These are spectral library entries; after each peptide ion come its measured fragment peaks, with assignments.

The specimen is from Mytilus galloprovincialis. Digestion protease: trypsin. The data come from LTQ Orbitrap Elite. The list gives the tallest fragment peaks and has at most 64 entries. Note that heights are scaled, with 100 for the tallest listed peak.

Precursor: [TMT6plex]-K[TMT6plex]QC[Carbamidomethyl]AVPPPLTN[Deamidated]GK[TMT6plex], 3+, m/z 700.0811
167.118,8|183.149,12 [int PL-CO]
211.143,7 [int PL]|222.853,4
230.170,44 [intact tag]|253.241,51
257.254,62|259.274,74
307.890,4|308.196,5 [int PPL]
311.553,5|330.512,4
347.078,4|383.341,4
384.208,5|431.479,4
432.290,5|433.296,71 [y2]
435.600,4|442.819,4
459.781,8|479.282,5
502.317,4|512.747,5
524.269,11 [int PPLTN[Deamidated]]|524.304,4
546.333,5|548.324,30 [y3]
567.672,5|576.987,4
580.904,4|587.424,9 [b1]
597.915,4|607.807,5
649.371,56 [y4]|650.267,6
656.804,5|675.104,5
687.496,5 [a2]|762.456,23 [y5]
784.508,5|791.430,7
799.080,5|847.518,25 [a3]
859.508,100 [y6]|875.507,17 [b3]
888.496,10|905.572,6
910.018,7|918.559,55 [a4]
945.547,11|946.552,84 [b4]
956.560,62 [y7]|1017.626,64 [a5]
1040.458,16|1045.620,51 [b5]
1053.610,31 [y8]|1123.346,6
1129.088,6|1239.551,8
1240.556,19|1243.555,14
1374.134,8|1426.279,8
Certainty: very strong, 99%

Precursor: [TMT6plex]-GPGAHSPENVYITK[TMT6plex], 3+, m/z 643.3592
102.055,4 [imm E]|110.071,45 [imm H]
132.141,4|136.076,15 [imm Y]
175.119,8|176.159,6
185.092,4 [int SP]|199.108,8 [int PE-CO]
227.102,14 [int PE]|230.170,67 [intact tag]
244.093,4 [int EN]|248.181,5
253.242,69|255.261,81
261.269,100|287.191,7 [b1]
313.150,4|314.134,4 [int SPE]
315.259,5|339.233,3
341.145,25 [int PEN]|343.252,3
367.229,3|376.275,22 [y1]
412.220,6|440.214,7 [int PENV]
441.265,11 [b3]|458.292,5
477.323,65 [y2]|484.308,20 [a4]
511.300,3|512.302,82 [b4]
552.309,7|588.302,4 [b10++]
590.407,43 [y3]|600.389,3
621.366,27 [a5]|649.361,51 [b5]
651.375,6|708.402,16 [a6]
718.382,6 [b6-H2O]|735.461,3 [y4-H2O]
736.393,41 [b6]|753.472,69 [y4]
763.454,4|833.745,3
852.537,9 [y5]|923.270,3
945.301,3|966.578,13 [y6]
1058.110,4|1095.617,7 [y7]
1121.162,3|1127.574,6
1130.592,8|1192.663,6
1246.695,4|1262.438,4
1310.766,4|1365.710,5
1408.187,4|1454.706,4
1712.689,5|1827.515,5
Certainty: very strong, 99%

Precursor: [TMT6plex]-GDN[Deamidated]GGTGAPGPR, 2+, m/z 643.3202
155.082,3 [int PG]|158.093,3 [y1-NH3]
175.118,8 [y1]|212.139,3
230.170,14 [intact tag]|253.242,49
255.145,15 [y2-NH3]|255.261,42
257.255,40|257.267,3
259.197,3 [a1]|259.274,39
269.161,4|272.172,3 [y2]
287.192,3 [b1]|312.166,11 [y3-NH3]
330.233,4|344.703,2
366.213,4|376.277,3
384.227,3|402.218,17 [b2]
409.219,43 [y4-NH3]|420.229,19
426.245,14 [y4]|516.246,3
517.244,48 [b3]|539.339,3
554.304,5 [y6]|631.290,4 [b5]
712.371,4 [y8]|719.800,2
725.370,7|727.255,3
732.335,3 [b6]|746.024,2
752.374,3 [y9-NH3]|761.358,2 [a7]
769.394,100 [y9]|771.351,2 [b7-H2O]
789.356,26 [b7]|795.375,6
832.398,25 [a8]|838.416,25
860.394,31 [b8]|863.395,2
866.406,6 [y10-H2O]|867.394,5 [y10-NH3]
884.420,33 [y10]|912.597,2
915.510,2|984.663,2
986.475,2 [a10]|999.442,5 [y11]
1014.463,4 [b10]|1019.861,2
1056.460,6|1100.126,3
1110.482,6|1112.488,6
1127.511,11|1128.504,61
1130.509,27|1134.810,3
Certainty: very strong, 99%

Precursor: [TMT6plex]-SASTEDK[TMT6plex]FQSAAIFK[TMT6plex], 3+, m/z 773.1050
176.160,4|188.160,5
230.170,49 [intact tag]|253.242,57
255.262,65|257.255,67
259.263,7|259.275,100
317.203,6 [b1]|376.276,12 [y1]
523.344,14 [y2]|636.430,9 [y3]
707.467,8 [y4]|820.387,19 [b6]
865.536,9 [y6]|993.596,9 [y7]
1140.668,7 [y8]|1387.751,9
1389.751,11
Certainty: very strong, 99%